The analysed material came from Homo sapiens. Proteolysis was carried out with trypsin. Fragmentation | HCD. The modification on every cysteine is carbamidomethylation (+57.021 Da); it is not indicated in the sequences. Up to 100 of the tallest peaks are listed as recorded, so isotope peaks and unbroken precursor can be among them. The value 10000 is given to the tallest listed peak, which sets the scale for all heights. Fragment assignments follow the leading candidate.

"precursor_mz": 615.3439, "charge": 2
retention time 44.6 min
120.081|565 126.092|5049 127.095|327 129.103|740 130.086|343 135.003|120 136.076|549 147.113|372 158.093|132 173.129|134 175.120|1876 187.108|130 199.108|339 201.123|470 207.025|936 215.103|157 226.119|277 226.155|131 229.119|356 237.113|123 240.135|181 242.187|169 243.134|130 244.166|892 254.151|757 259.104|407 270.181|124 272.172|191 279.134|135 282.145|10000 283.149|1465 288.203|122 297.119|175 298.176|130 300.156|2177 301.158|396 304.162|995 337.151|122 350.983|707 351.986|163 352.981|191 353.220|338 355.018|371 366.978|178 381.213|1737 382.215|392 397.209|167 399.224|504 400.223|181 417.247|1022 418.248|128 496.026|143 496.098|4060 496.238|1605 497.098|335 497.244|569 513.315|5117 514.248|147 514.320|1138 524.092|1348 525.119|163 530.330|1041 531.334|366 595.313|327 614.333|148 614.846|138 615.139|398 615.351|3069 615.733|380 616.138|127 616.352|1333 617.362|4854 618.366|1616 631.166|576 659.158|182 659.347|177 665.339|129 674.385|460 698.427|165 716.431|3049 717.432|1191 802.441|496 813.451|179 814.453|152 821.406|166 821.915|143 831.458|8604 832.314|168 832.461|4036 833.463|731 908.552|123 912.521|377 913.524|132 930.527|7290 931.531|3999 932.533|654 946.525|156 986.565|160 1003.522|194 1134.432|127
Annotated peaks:
- 158.093: y(1)-NH3
- 173.129: internal-SL-CO
- 175.120: y(1)
- 187.108: internal-VS
- 201.123: internal-SL
- 215.103: internal-VD
- 243.134: internal-IE
- 282.145: b(2)-H2O
- 283.149: b(2)-H2O 13C
- 300.156: b(2)
- 301.158: b(2) 13C
- 304.162: y(2)
- 381.213: b(3)-H2O
- 382.215: b(3)-H2O 13C
- 399.224: b(3)
- 400.223: b(3) 13C
- 417.247: y(3)
- 418.248: y(3) 13C
- 496.238: b(4)-H2O
- 497.244: b(4)-H2O 13C
- 514.248: b(4)
- 530.330: y(4)
- 531.334: y(4) 13C
- 595.313: b(5)-H2O
- 617.362: y(5)
- 618.366: y(5) 13C
- 698.427: y(6)-H2O
- 716.431: y(6)
- 717.432: y(6) 13C
- 831.458: y(7)
- 832.461: y(7) 13C
- 833.463: y(7) 13C2
- 912.521: y(8)-H2O
- 913.524: y(8)-H2O 13C
- 930.527: y(8)
- 931.531: y(8) 13C
- 932.533: y(8) 13C2
Putative peptide: (ac)-EKVDVSLIER, probability 0.95 or EK(ac)VDVSLIER, probability 0.05
The peaks do not settle the modification site.
Calculated mass: 1228.6663 Da; Mass error: +5.6 ppm; Intensity explained: 63%; Bonds covered: 8 of 9; Protein match: Vacuolar protein sorting-associated protein 53 homolog (VPS53, Q5VIR6); Organism: Homo sapiens